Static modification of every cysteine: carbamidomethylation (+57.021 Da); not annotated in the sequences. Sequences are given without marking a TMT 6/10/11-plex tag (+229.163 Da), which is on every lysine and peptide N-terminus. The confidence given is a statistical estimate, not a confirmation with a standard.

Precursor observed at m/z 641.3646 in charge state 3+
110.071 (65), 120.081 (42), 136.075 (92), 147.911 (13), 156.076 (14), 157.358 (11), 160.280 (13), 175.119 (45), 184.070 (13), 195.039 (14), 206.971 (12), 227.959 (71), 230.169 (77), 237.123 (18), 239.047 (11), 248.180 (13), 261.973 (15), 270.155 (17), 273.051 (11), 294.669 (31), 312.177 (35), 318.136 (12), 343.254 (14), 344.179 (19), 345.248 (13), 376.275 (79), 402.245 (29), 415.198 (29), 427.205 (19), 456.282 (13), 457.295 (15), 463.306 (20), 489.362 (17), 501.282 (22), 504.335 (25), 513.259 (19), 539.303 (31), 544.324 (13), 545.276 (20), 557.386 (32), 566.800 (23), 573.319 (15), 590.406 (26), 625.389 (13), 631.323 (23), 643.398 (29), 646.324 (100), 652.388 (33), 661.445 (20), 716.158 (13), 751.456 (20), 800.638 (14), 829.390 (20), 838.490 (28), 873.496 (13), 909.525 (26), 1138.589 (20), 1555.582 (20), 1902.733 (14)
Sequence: RSDALTQMEATIK
Match confidence: confident, 99%
Also possible: none found
Elemental formula: C76[13C]8H146N20[15N]2O26S
Precursor mass error: +0.6 ppm
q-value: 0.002
Precursor neutral mass: 1921.072 Da
Order not fixed by the main ion series: R1-D3, A4-T6
Fragment ions:
mz,ion
376.275,y1
489.362,y2
590.406,y3
661.445,y4
294.669,b3++
873.496,b6
501.282,b7++
566.800,b8++
631.323,b9++
230.169,intact tag

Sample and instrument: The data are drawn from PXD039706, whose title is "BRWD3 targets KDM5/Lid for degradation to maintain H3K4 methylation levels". Sample from Drosophila melanogaster. The sample: material: embryos; time: 18-24 h after egg laying; extract: anti-HA immunoprecipitation; mixed conditions: BRWD3-HA IP and Oregon-R control IP, 3 replicates each. The protease here was trypsin. Instrument: Orbitrap Fusion, HCD.